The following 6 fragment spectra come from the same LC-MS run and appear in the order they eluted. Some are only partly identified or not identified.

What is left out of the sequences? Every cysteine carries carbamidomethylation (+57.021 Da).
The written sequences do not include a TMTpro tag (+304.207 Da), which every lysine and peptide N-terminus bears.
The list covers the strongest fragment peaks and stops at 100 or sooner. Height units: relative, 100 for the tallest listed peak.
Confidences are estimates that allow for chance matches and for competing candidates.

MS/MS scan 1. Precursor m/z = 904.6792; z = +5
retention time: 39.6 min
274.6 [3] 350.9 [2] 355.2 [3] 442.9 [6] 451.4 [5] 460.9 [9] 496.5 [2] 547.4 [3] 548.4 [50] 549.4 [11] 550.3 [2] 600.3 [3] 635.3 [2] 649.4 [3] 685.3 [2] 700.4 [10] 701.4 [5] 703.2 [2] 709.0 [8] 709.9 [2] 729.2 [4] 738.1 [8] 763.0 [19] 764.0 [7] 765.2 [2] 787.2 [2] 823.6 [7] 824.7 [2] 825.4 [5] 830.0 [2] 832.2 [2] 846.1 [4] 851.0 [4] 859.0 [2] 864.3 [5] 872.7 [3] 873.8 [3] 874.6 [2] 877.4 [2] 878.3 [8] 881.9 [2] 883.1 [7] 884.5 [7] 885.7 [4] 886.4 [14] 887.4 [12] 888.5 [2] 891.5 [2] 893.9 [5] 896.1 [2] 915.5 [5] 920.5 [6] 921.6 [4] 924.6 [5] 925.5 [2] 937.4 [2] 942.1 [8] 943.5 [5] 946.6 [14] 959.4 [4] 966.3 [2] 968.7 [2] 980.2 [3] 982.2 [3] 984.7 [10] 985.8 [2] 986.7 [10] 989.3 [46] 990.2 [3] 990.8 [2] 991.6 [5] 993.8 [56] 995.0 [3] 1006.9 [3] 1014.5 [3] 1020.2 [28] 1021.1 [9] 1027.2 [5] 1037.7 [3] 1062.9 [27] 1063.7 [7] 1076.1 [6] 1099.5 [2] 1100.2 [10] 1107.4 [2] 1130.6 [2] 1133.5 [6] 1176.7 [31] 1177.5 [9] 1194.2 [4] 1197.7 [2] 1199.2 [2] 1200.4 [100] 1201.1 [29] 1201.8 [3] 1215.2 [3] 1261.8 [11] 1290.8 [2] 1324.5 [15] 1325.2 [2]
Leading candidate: SDGAPASDSKPGSSEAAPSSKETPAATEAPSSTPK isolated at M+2
Reliability: 0.99
Theoretical neutral mass: 4516.3563 Da
Bonds covered: 10 of 34
Order not fixed by the main ion series: S1-A4, P5-K10, P11-A17, P18-T23, P24-E28
Fragment ions: b29^3+ (1200.4) | y2 (548.4) | b28^3+ (1176.7) | b23^3+ (1020.2) | b17^2+ (1062.9) | b10^2+ (763.0) | y21-18^2+ or b33^3+ (1324.5) | y2 M+1 (549.4) | y6^2+ (460.9) | y5 (823.6) | y6 (920.5) | y1 (451.4) | y6 M+1 (921.6) | y3 (649.4) | y18^2+ (1197.7) | y5 M+1 (824.7) | b4 (635.3)

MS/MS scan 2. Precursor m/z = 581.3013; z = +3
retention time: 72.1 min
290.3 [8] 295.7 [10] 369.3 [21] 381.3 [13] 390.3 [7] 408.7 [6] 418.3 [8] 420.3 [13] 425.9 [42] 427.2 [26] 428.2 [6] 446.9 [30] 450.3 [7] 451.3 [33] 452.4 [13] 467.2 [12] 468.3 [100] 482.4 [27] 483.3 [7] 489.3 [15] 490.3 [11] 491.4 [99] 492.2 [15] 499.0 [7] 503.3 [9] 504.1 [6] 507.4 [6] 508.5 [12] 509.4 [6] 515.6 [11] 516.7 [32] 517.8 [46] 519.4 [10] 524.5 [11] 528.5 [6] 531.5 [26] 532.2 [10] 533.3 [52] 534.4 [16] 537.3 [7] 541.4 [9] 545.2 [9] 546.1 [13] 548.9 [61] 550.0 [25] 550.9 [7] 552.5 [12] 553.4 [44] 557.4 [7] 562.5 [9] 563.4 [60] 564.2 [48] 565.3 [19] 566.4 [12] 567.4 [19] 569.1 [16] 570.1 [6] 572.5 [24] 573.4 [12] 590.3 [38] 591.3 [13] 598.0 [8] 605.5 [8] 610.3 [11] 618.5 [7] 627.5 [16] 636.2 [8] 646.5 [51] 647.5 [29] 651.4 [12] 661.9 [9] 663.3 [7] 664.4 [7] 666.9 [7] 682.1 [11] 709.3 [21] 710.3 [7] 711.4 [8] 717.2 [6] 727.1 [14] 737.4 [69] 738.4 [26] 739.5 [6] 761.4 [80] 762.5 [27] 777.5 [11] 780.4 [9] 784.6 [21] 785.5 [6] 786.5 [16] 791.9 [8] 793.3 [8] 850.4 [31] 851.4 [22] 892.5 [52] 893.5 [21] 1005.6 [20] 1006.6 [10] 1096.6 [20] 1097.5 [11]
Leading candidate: DIIN[+0.9840]MLFYHDR
Reliability: 0.99
Theoretical neutral mass: 1740.8830 Da
Bonds covered: 10 of 10
Order not fixed by the main ion series: none
Fragment ions: y7^2+ (491.4) | b4 (761.4) | y5 (737.4) | y8^2+ (548.9) | b2 (533.3) | b5 (892.5) | b3 (646.5) | y6^2+ (425.9) | y4 (590.3) | y6 (850.4) | b5^2+ (446.9) | b3 M+1 (647.5) | b4 M+1 (762.5) | y5 M+1 (738.4) | y3 (427.2) | b10^2+ (784.6) | y5^2+ (369.3) | b5 M+1 (893.5) | b6 (1005.6) | y8 (1096.6) | b2 M+1 (534.4) | b9^2+ (727.1) | y4 M+1 (591.3) | b1 (420.3) | y8 M+1 (1097.5) | b6 M+1 (1006.6) | y10^2+ (661.9) | b6^2+ (503.3) | y2 (290.3) | y9^2+ (605.5) | a3 (618.5) | y3 M+1 (428.2)

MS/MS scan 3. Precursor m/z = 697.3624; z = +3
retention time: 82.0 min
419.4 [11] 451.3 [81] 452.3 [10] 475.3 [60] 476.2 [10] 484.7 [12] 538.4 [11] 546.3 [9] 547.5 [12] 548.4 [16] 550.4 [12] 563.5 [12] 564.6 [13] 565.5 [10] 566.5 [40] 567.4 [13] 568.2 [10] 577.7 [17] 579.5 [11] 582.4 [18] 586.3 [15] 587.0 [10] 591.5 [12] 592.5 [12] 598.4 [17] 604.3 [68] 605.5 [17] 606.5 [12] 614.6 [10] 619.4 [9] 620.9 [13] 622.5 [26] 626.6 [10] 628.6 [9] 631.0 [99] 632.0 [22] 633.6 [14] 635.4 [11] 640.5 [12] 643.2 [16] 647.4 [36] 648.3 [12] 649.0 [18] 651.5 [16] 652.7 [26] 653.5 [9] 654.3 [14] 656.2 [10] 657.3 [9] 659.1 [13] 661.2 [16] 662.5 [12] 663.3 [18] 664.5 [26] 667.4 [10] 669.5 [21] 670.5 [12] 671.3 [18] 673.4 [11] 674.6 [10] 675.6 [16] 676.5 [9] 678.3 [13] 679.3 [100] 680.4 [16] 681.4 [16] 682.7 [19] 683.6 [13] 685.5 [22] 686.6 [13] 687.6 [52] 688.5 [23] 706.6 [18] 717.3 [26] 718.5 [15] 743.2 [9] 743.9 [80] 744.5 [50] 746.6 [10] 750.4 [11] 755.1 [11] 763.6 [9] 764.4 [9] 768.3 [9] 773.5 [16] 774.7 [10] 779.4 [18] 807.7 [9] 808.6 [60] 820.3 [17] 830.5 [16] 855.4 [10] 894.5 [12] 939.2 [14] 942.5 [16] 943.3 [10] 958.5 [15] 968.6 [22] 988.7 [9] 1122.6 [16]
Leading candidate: VYSNSIYELLEN[+0.9840]GQR
Reliability: 0.80
Fragment ions: b8^2+ (631.0) | b10^2+ (743.9) | y5 (604.3) | y4 (475.3) | b11^2+ (808.6) | b9^2+ (687.6) | b7^2+ (566.5) | y6 (717.3) | b6 (968.6) | y5 M+1 (605.5) | y9 (1122.6) | y7 (830.5) | b14^2+ (958.5) | y6 M+1 (718.5) | b3 (654.3) | b13^2+ (894.5) | y4 M+1 (476.2) | b5 (855.4)

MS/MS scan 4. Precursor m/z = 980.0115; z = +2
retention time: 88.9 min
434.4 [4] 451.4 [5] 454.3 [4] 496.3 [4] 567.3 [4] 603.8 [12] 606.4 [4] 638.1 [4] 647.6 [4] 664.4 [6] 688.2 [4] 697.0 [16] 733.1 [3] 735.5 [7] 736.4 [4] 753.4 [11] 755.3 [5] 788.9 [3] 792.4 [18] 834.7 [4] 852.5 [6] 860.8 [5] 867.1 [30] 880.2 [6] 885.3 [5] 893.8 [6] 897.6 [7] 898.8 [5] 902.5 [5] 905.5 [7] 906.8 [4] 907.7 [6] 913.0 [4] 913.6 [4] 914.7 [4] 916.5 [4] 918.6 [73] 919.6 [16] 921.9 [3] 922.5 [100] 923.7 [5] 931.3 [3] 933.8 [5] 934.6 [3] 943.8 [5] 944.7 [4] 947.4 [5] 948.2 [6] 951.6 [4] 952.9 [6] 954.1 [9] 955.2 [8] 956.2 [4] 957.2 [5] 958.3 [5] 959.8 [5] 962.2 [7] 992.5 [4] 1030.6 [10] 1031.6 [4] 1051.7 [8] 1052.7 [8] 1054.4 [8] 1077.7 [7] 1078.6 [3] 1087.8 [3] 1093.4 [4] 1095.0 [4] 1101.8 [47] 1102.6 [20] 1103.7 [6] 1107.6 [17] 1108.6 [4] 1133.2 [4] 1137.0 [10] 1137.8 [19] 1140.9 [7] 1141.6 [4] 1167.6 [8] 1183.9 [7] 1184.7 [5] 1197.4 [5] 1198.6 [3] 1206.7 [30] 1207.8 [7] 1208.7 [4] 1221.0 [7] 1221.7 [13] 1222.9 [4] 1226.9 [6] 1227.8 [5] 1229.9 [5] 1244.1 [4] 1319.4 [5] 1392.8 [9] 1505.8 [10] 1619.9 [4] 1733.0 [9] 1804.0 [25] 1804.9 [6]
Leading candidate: EATADISDVWLNLAH
Reliability: 0.99
Theoretical neutral mass: 1958.0070 Da
Bonds covered: 12 of 14
Order not fixed by the main ion series: A2-T3, A4-D5
Fragment ions: b9 (1206.7) | b14 (1804.0) | b5 (792.4) | b8 (1107.6) | y6 (753.4) | b11 (1505.8) | b10 (1392.8) | b13 (1733.0) | y10 (1167.6) | y9 (1054.4) | b6 (905.5) | y6-18 (735.5) | b9 M+1 (1207.8) | y7 (852.5) | b14 M+1 (1804.9) | b12 (1619.9) | b7 (992.5) | y5 (567.3) | b8 M+1 (1108.6) | b1 (434.4) | y4 (454.3) | b3 (606.4)

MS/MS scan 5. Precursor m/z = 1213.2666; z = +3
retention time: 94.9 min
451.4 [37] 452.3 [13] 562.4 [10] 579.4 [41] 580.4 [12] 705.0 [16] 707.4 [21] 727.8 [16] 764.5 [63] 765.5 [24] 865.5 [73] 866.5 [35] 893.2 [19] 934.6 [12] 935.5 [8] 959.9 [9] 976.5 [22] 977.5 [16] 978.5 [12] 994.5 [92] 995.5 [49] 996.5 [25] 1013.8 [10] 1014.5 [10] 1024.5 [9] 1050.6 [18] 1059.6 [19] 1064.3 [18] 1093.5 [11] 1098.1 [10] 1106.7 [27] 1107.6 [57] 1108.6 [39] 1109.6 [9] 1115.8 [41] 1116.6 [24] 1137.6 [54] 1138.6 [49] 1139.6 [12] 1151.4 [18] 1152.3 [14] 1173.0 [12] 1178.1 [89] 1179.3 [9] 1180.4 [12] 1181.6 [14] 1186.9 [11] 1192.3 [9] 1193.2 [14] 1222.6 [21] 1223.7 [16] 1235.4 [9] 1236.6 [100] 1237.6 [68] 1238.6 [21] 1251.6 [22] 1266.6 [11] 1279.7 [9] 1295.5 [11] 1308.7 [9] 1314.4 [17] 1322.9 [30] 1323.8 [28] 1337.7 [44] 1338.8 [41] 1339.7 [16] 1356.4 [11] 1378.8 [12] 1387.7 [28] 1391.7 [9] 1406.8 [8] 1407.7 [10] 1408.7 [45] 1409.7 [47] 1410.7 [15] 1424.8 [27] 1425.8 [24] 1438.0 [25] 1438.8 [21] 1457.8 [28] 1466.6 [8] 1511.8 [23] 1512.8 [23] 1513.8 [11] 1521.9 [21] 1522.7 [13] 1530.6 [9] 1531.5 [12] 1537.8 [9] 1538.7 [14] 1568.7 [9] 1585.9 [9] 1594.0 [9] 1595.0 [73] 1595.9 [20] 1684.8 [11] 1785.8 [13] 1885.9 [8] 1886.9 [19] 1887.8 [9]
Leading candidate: FLDDNN[+0.9840]IVTSSGDTTCALWDIETGQQK
Reliability: 0.50
Close rivals: FLDDN[+0.9840]NIVTSSGDTTCALWDIETGQQK (prob. 0.45)
The peaks do not settle the modification site.
Fragment ions, assuming the first: b8 (1236.6) | y6 (994.5) | y5 (865.5) | b8 M+1 (1237.6) | y4 (764.5) | y7 (1107.6) | b7 (1137.6) | b7 M+1 (1138.6) | y6 M+1 (995.5) | y9 M+1 (1409.7) | y9 (1408.7) | b9 (1337.7) | y2 (579.4) | b9 M+1 (1338.8) | b18^2+ (1115.8) | y7 M+1 (1108.6) | y1 (451.4) | y5 M+1 (866.5) | b21^2+ (1322.9) | b10 (1424.8) | b18-18^2+ (1106.7) | b10 M+1 (1425.8) | y4 M+1 (765.5) | b11 M+1 (1512.8) | b11 (1511.8) | y20^2+ (1251.6) | y6-18 (976.5) | y3 (707.4) | y10 (1521.9) | y8 (1222.6) | b14^2+ (893.2) | y16^2+ (1064.3) | y18^2+ (1151.4) | y9^2+ (705.0) | y8 M+1 (1223.7) | y10 M+1 (1522.7) | b15-18^2+ (934.6) | y2 M+1 (580.4) | b10-17 (1407.7) | y26^2+ or b26^2+ (1594.0) | b12 (1568.7) | y9-17 (1391.7) | b6 (1024.5) | b15 (1885.9)

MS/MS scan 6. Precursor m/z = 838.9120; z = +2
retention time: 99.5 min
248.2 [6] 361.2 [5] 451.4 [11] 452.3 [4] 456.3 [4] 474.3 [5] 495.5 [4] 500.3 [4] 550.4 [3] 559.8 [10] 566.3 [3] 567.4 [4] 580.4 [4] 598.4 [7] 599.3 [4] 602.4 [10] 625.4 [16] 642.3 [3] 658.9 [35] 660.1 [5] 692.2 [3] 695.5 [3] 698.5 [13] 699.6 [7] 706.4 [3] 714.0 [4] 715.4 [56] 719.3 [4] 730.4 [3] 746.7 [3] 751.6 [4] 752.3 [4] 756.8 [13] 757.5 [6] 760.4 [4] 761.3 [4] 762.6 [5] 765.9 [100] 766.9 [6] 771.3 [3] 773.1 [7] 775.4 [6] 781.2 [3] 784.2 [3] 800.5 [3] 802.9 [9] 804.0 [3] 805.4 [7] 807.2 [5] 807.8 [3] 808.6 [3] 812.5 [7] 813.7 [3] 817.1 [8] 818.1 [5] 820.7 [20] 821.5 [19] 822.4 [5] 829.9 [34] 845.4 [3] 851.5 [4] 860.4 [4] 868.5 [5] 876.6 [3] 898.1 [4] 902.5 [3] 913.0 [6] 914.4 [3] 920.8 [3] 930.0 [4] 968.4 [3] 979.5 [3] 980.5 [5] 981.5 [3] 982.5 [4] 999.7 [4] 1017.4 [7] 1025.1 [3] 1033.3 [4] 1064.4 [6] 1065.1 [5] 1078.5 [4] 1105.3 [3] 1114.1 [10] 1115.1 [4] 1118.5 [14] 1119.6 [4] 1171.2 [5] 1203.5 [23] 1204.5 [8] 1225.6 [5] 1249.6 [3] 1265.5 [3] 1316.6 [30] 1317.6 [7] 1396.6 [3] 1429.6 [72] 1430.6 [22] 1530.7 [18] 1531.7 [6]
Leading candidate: FDMFGDGELLTQ
Reliability: 0.99
Theoretical neutral mass: 1675.8088 Da
Bonds covered: 10 of 11
Order not fixed by the main ion series: G7-E8
Fragment ions: b10 (1429.6) | p-18^2+ (829.9) | b9 (1316.6) | b8 (1203.5) | b10 M+1 (1430.6) | b11 (1530.7) | b8 M+1 (1204.5) | b9 M+1 (1317.6) | b6 (1017.4) | y7 (775.4) | y2 (248.2) | b11 M+1 (1531.7) | y4 (474.3) | y3 (361.2) | b2 (567.4) | b1 (452.3) | y4-18 (456.3) | b5 (902.5) | y6-18 (642.3) | y9 (979.5) | b4 (845.4)

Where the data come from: Derived from Homo sapiens. Conditions of this sample: material: retina (macular punch inferior to fovea); mixed in multiplex: post-mortem interval 12 h and 18 h, 7 donors; fraction: high pH fraction 24% acetonitrile. The peptides result from digestion with trypsin. Spectra from Orbitrap Eclipse, fragmentation method CID. Fragment masses are of low resolution, good to about 0.5 m/z.